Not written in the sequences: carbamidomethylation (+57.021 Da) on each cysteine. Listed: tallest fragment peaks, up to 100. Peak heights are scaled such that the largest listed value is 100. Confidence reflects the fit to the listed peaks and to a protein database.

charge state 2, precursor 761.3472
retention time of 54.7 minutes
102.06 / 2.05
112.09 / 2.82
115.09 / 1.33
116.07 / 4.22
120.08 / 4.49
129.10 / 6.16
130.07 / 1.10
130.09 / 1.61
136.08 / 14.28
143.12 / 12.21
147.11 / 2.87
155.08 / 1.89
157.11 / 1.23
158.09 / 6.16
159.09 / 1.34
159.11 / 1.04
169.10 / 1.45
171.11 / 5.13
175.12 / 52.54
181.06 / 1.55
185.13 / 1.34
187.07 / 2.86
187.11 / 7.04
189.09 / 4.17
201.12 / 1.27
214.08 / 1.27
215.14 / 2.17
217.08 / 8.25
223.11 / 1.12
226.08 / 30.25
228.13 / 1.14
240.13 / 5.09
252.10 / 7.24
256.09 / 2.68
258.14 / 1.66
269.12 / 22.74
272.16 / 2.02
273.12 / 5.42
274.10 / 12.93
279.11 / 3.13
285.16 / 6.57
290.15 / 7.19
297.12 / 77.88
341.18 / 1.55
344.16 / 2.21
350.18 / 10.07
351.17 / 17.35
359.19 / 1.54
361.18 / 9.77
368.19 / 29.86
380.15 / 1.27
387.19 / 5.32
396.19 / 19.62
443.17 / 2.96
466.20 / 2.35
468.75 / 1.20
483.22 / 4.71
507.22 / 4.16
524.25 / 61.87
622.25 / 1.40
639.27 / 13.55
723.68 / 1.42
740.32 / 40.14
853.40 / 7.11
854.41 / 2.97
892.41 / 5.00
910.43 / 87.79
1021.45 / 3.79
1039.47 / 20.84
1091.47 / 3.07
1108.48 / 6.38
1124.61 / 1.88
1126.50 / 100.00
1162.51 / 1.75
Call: (pyro)-QNAVSEGLTDYADR - 99%
Bond coverage: 12 of 13
From protein: Aldehyde-alcohol dehydrogenase (adhE, A0A0B7H3C5)
Residues: 463-476
Observed mass: 1520.680 Da
Matched peaks: imm E at 102.06 | imm R-NH3 at 112.09 | imm Y at 136.08 | AV-CO internal at 143.12 | y1-H2O at 157.11 | y1-NH3 at 158.09 | VS-CO internal at 159.11 | VS-H2O internal at 169.10 | AV internal at 171.11 | y1 at 175.12 | EG internal at 187.07 | VS internal at 187.11 | SE-CO internal at 189.09 | LT internal at 215.14 | SE internal at 217.08 | b2 at 226.08 | AVS-H2O internal at 240.13 | SEG-H2O internal at 256.09 | AVS internal at 258.14 | a3 at 269.12 | GLT internal at 272.16 | y2-NH3 at 273.12 | SEG internal at 274.10 | b3-H2O at 279.11 | NAV internal at 285.16 | y2 at 290.15 | b3 at 297.12 | y3-NH3 at 344.16 | y3 at 361.18 | a4 at 368.19 | AVSE internal at 387.19 | b4 at 396.19 | b5-NH3 at 466.20 | b5 at 483.22 | y4-NH3 at 507.22 | y4 at 524.25 | y5-NH3 at 622.25 | y5 at 639.27 | y6 at 740.32 | y7 at 853.40 | y8-H2O at 892.41 | y8 at 910.43 | y9 at 1039.47 | y10-H2O at 1108.48 | y10 at 1126.50

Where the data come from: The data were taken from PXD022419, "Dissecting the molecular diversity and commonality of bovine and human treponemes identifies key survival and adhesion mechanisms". Peptides were produced with trypsin as the protease. Acquisition instrument: Q Exactive.